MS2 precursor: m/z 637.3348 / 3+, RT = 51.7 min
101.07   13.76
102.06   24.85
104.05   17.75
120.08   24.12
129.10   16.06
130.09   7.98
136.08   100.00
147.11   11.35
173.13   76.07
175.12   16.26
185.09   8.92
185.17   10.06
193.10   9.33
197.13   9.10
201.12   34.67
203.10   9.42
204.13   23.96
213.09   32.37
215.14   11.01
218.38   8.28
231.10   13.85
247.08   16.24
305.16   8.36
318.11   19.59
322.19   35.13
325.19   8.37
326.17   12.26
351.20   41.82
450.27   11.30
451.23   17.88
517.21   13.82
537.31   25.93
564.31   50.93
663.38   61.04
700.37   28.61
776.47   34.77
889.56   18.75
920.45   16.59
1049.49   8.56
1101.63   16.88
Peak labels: 175.12 = y_1+, 322.19 = y_2+, 451.23 = y_3+, 564.31 = y_4+, 663.38 = y_5+, 776.47 = y_6+, 889.56 = y_7+, 1101.63 = y_9+, 201.12 = b_2+, 305.16 = y_2-NH3+, 173.13 = a_2+, 185.09 = int(PD-CO), 203.10 = int(TT), 213.09 = int(PD), 231.10 = int(TE), 326.17 = int(PDL), 102.06 = immonium E, 120.08 = immonium F, 136.08 = immonium Y
Peptide: TVYTTENPDLLVLEFR
Confidence in the match: 99%
Other possibilities: nothing close
Modifications: none
Intensity explained: 64%
Bonds covered: 9 of 15
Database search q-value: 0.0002

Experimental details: Proteins were cut into peptides with trypsin. Mass spectrometer used: Q Exactive.